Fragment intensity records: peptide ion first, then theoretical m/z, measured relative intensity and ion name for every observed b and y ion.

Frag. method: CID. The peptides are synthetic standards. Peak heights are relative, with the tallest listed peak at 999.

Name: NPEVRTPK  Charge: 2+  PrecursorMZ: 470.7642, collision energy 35
x=147.113 y=26 <y1>
x=212.103 y=98 <b2>
x=244.166 y=90 <y2>
x=251.161 y=16 <y4²⁺>
x=298.661 y=17 <b5²⁺>
x=341.146 y=100 <b3>
x=345.213 y=61 <y3>
x=349.185 y=27 <b6²⁺>
x=365.216 y=185 <y6²⁺>
x=397.711 y=98 <b7²⁺>
x=413.743 y=999 <y7²⁺>
x=440.214 y=168 <b4>
x=501.314 y=156 <y4>
x=596.315 y=59 <b5>
x=600.383 y=327 <y5>
x=697.363 y=125 <b6>
x=729.425 y=157 <y6>
x=794.416 y=22 <b7>
x=826.478 y=37 <y7>

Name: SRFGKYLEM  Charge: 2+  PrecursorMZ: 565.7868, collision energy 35
x=224.619 y=5 <b4²⁺>
x=244.140 y=144 <b2>
x=279.101 y=124 <y2>
x=288.666 y=32 <b5²⁺>
x=342.175 y=15 <y5²⁺>
x=370.198 y=70 <b6²⁺>
x=391.209 y=55 <b3>
x=392.185 y=144 <y3>
x=426.740 y=270 <b7²⁺>
x=444.220 y=51 <y7²⁺>
x=448.230 y=176 <b4>
x=491.261 y=999 <b8²⁺>
x=522.271 y=139 <y8²⁺>
x=555.248 y=88 <y4>
x=576.325 y=399 <b5>
x=683.343 y=37 <y5>
x=739.389 y=346 <b6>
x=740.365 y=111 <y6>
x=852.473 y=816 <b7>
x=887.433 y=84 <y7>
x=981.515 y=99 <b8>

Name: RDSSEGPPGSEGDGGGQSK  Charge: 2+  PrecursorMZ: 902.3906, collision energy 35
x=272.135 y=41 <b2>
x=359.167 y=16 <b3>
x=362.203 y=7 <y3>
x=419.225 y=35 <y4>
x=442.199 y=1 <b9²⁺>
x=446.199 y=57 <b4>
x=476.246 y=25 <y5>
x=485.715 y=2 <b10²⁺>
x=489.710 y=2 <y11²⁺>
x=533.268 y=719 <y6>
x=550.236 y=1 <b11²⁺>
x=575.242 y=376 <b5>
x=586.763 y=5 <y13²⁺>
x=615.273 y=25 <y14²⁺>
x=632.263 y=255 <b6>
x=636.260 y=3 <b13²⁺>
x=648.295 y=53 <y7>
x=679.795 y=5 <y15²⁺>
x=693.282 y=5 <b15²⁺>
x=705.316 y=221 <y8>
x=721.793 y=11 <b16²⁺>
x=729.316 y=104 <b7>
x=766.827 y=3 <y17²⁺>
x=785.822 y=16 <b17²⁺>
x=824.340 y=6 <y18²⁺>
x=826.369 y=35 <b8>
x=829.338 y=48 <b18²⁺>
x=834.359 y=45 <y9>
x=883.390 y=73 <b9>
x=921.391 y=50 <y10>
x=970.422 y=90 <b10>
x=978.412 y=53 <y11>
x=1075.465 y=106 <y12>
x=1099.465 y=340 <b11>
x=1156.487 y=108 <b12>
x=1172.518 y=168 <y13>
x=1229.539 y=338 <y14>
x=1271.513 y=999 <b13>
x=1328.535 y=44 <b14>
x=1358.582 y=25 <y15>
x=1385.556 y=57 <b15>
x=1442.578 y=51 <b16>
x=1445.614 y=20 <y16>
x=1532.646 y=101 <y17>
x=1570.636 y=93 <b17>
x=1647.673 y=6 <y18>
x=1657.668 y=25 <b18>

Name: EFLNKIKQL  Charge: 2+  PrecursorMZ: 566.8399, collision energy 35
x=251.173 y=3 <y4²⁺>
x=260.160 y=213 <y2>
x=277.118 y=134 <b2>
x=315.221 y=4 <y5²⁺>
x=316.674 y=1 <b5²⁺>
x=372.242 y=156 <y6²⁺>
x=388.255 y=277 <y3>
x=390.202 y=28 <b3>
x=428.784 y=249 <y7²⁺>
x=437.263 y=86 <b7²⁺>
x=501.293 y=999 <b8²⁺>
x=501.340 y=999 <y4>
x=502.319 y=325 <y8²⁺>
x=504.245 y=37 <b4>
x=629.434 y=168 <y5>
x=632.340 y=84 <b5>
x=743.477 y=353 <y6>
x=745.424 y=303 <b6>
x=856.561 y=388 <y7>
x=873.519 y=386 <b7>
x=1001.578 y=20 <b8>
x=1003.630 y=4 <y8>

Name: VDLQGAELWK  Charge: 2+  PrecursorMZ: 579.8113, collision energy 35
x=215.103 y=69 <b2>
x=328.187 y=118 <b3>
x=333.192 y=120 <y2>
x=352.192 y=2 <y6²⁺>
x=416.222 y=20 <y7²⁺>
x=446.276 y=100 <y3>
x=456.245 y=229 <b4>
x=472.764 y=444 <y8²⁺>
x=513.267 y=39 <b5>
x=530.277 y=162 <y9²⁺>
x=575.319 y=17 <y4>
x=584.304 y=2 <b6>
x=646.356 y=97 <y5>
x=703.377 y=999 <y6>
x=713.346 y=55 <b7>
x=826.430 y=82 <b8>
x=831.436 y=380 <y7>
x=944.520 y=240 <y8>
x=1012.510 y=200 <b9>
x=1059.547 y=65 <y9>

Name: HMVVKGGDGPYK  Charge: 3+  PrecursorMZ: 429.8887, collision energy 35
x=147.113 y=129 <y1>
x=184.591 y=1 <b3²⁺>
x=204.118 y=9 <y3²⁺>
x=234.125 y=2 <b4²⁺>
x=269.107 y=538 <b2>
x=290.142 y=20 <y5²⁺>
x=298.173 y=28 <b5²⁺>
x=310.176 y=58 <y2>
x=318.653 y=14 <y6²⁺>
x=326.684 y=65 <b6²⁺>
x=347.164 y=65 <y7²⁺>
x=368.175 y=318 <b3>
x=407.229 y=51 <y3>
x=411.211 y=177 <y8²⁺>
x=412.708 y=595 <b8²⁺>
x=441.219 y=40 <b9²⁺>
x=460.745 y=156 <y9²⁺>
x=464.250 y=663 <y4>
x=467.243 y=783 <b4>
x=489.745 y=53 <b10²⁺>
x=510.280 y=688 <y10²⁺>
x=571.277 y=357 <b11²⁺>
x=575.800 y=999 <y11²⁺>
x=579.277 y=126 <y5>
x=595.338 y=141 <b5>
x=636.299 y=112 <y6>
x=652.360 y=8 <b6>
x=693.320 y=988 <y7>
x=709.381 y=13 <b7>
x=821.415 y=93 <y8>
x=824.408 y=26 <b8>
x=881.430 y=8 <b9>
x=920.484 y=33 <y9>
x=978.483 y=1 <b10>
x=1019.552 y=2 <y10>

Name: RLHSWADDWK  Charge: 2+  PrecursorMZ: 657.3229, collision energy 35
x=270.192 y=36 <b2>
x=333.192 y=524 <y2>
x=340.685 y=6 <b5²⁺>
x=376.204 y=4 <b6²⁺>
x=407.251 y=44 <b3>
x=410.685 y=1 <y6²⁺>
x=433.717 y=5 <b7²⁺>
x=448.219 y=134 <y3>
x=454.201 y=17 <y7²⁺>
x=491.230 y=87 <b8²⁺>
x=494.283 y=22 <b4>
x=522.730 y=6 <y8²⁺>
x=563.246 y=30 <y4>
x=579.272 y=5 <y9²⁺>
x=584.270 y=45 <b9²⁺>
x=634.283 y=38 <y5>
x=680.363 y=40 <b5>
x=751.400 y=48 <b6>
x=820.362 y=19 <y6>
x=866.427 y=256 <b7>
x=907.394 y=40 <y7>
x=981.454 y=999 <b8>
x=1044.453 y=15 <y8>
x=1157.537 y=10 <y9>
x=1167.533 y=126 <b9>

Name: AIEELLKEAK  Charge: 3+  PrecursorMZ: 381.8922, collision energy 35
x=147.113 y=1 <y1>
x=185.128 y=79 <b2>
x=218.150 y=28 <y2>
x=238.147 y=1 <y4²⁺>
x=294.689 y=1 <y5²⁺>
x=314.171 y=2 <b3>
x=347.193 y=2 <y3>
x=351.231 y=5 <y6²⁺>
x=399.242 y=2 <b7²⁺>
x=415.753 y=19 <y7²⁺>
x=443.214 y=1 <b4>
x=463.763 y=10 <b8²⁺>
x=475.287 y=2 <y4>
x=480.274 y=999 <y8²⁺>
x=499.282 y=1 <b9²⁺>
x=536.816 y=54 <y9²⁺>
x=556.298 y=2 <b5>
x=588.372 y=1 <y5>
x=669.382 y=3 <b6>
x=701.456 y=2 <y6>
x=797.477 y=2 <b7>
x=830.498 y=1 <y7>
x=926.519 y=1 <b8>

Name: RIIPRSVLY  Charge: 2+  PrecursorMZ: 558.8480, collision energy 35
x=182.081 y=96 <y1>
x=270.192 y=44 <b2>
x=295.165 y=165 <y2>
x=318.719 y=265 <b5²⁺>
x=319.187 y=265 <y5²⁺>
x=362.235 y=193 <b6²⁺>
x=383.277 y=364 <b3>
x=394.234 y=72 <y3>
x=411.769 y=243 <b7²⁺>
x=424.255 y=13 <y7²⁺>
x=468.311 y=999 <b8²⁺>
x=480.329 y=12 <b4>
x=481.266 y=37 <y4>
x=636.430 y=29 <b5>
x=637.367 y=20 <y5>
x=723.462 y=5 <b6>
x=734.420 y=313 <y6>
x=822.531 y=13 <b7>
x=847.504 y=291 <y7>
x=935.615 y=29 <b8>
x=960.588 y=442 <y8>